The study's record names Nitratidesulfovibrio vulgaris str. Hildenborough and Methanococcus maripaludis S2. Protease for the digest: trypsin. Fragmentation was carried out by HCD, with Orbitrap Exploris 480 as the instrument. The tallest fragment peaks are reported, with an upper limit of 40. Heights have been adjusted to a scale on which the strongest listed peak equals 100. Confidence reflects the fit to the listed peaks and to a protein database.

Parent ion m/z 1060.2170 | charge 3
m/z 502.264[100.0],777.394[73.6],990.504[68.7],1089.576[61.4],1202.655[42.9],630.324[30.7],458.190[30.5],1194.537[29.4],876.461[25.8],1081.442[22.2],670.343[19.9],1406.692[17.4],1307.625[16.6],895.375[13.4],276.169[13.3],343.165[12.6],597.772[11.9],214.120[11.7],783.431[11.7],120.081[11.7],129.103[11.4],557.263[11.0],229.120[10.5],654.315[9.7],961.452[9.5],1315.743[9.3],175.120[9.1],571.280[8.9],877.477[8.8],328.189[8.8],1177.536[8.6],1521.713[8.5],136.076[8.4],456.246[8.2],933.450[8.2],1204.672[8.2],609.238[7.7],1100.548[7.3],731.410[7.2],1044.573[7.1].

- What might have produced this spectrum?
  MEGYQTGQWILVDLNDIIVNVFQPETR
Probability correct: 0.90

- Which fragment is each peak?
  y1+ = 175.12; y2+ = 276.17; y4+ = 502.26; y5+ = 630.32; y6+ = 777.39; y7+ = 876.46; y8+ = 990.50; y9+ = 1089.58; y10+ = 1202.66; y11+ = 1315.74; b5+ = 609.24; b8+ = 895.38; b9+ = 1081.44; b10+ = 1194.54; b11+ = 1307.63; b12+ = 1406.69; b13+ = 1521.71; int VN = 214.12; int DL = 229.12; int LVD = 328.19; int DLN = 343.17; int LNDI = 456.25; int DLND = 458.19; imm. F = 120.08; imm. Y = 136.08

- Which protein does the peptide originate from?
  Ribosomal silencing factor RsfS (rsfS, Q72BL7, Nitratidesulfovibrio vulgaris), residues 79 to 105.

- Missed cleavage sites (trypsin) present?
  No missed cleavages.

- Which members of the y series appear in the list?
  y1, y2, y4, y5, y6, y7, y8, y9, y10 and y11.

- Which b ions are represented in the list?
  b5, b8, b9, b10, b11, b12 and b13.